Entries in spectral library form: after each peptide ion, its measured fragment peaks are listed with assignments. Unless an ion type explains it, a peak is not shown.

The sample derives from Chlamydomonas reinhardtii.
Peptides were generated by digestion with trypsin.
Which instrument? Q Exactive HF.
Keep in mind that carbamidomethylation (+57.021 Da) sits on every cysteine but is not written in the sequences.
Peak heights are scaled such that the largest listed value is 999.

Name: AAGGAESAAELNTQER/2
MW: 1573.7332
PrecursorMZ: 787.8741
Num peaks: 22
175.119 20 y1
186.088 19 int(AGG)
201.087 16 int(AE)
229.129 16 a4
257.126 34 b4
258.106 11 int(QE)
304.161 16 y2
315.129 19 int(GGAE)
432.219 24 y3
516.240 36 y4-NH3
526.228 18 b7-H2O
533.267 43 y4
544.236 27 b7
647.308 124 y5
760.395 252 y6
872.415 48 y7-NH3
889.436 334 y7
960.473 813 y8
1031.510 504 y9
1100.537 162 y10-H2O
1118.543 999 y10
1247.585 689 y11
Certainty: 99%

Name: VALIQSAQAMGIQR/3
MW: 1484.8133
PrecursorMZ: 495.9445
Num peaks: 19
101.071 25 imm Q
104.053 25 imm M
143.118 50 a2
175.119 137 y1
199.181 58 int(LI-CO)
227.175 36 int(LI)
284.198 83 b3
286.149 50 y2-NH3
303.176 74 y2
355.235 66 int(LIQ)
397.284 49 b4
415.193 53 int(QSAQ)
416.260 74 y3
473.282 765 y4
536.278 213 y10-H2O 2+
604.323 623 y5
649.367 520 y12-H2O 2+
675.361 999 y6
803.420 450 y7
Certainty: 99%

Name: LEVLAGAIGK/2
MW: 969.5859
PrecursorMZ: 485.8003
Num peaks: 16
102.055 71 imm E
129.102 245 y1-H2O
130.086 106 y1-NH3
147.113 221 y1
204.135 185 y2
215.139 668 a2
225.122 58 b2-H2O
243.134 823 b2
313.186 164 int(LAGA)
317.220 191 y3
342.209 63 b3
445.278 360 y5
516.315 964 y6
629.396 999 y7
728.467 742 y8
857.513 429 y9
Certainty: 99%

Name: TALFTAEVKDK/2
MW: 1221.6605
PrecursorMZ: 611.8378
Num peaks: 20
120.081 24 imm F
129.102 54 y1-H2O
147.113 26 y1
173.092 147 b2
262.139 25 y2
286.176 95 b3
302.133 49 int(TAE)
390.236 128 y3
401.205 40 int(TAEV)
449.204 67 int(FTAE)
469.252 24 y8 2+
489.305 112 y4
587.324 41 b6-H2O
600.329 26 y5-H2O
618.344 72 y5
689.382 311 y6
790.431 945 y7
919.485 122 y8-H2O
937.500 999 y8
1050.588 378 y9
Certainty: 99%